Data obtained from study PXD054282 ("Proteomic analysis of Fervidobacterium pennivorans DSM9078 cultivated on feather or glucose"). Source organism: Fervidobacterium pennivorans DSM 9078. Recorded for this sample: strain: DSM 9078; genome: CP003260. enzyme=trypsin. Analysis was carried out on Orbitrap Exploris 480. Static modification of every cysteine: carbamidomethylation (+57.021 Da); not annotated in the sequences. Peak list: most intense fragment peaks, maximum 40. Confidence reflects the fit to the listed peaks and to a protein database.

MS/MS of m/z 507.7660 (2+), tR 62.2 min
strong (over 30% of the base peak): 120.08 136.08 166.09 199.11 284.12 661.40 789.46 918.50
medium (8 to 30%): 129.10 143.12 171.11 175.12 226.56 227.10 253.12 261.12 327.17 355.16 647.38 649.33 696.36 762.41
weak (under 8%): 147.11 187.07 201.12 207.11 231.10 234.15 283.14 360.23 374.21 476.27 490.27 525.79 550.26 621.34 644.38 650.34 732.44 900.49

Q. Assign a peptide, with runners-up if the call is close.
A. KGNSYVISF [0.99]

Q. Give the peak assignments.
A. F immonium = 120.08; Y immonium = 136.08; y1+ = 166.09; y2+ = 253.12; b3-NH3+ = 283.14; b5+ = 550.26; a6+ = 621.34; b6+ = 649.33; b7+ = 762.41

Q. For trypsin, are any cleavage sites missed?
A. Yes, 1; the enzyme did not cut after K1.

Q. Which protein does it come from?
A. Beta-glucanase/beta-glucan synthetase (Ferpe_0450, H9UAP7), residues 302 to 310.

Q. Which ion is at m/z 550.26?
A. m/z 550.26 represents b5+, namely the first 5 residues (KGNSY), charge 1+.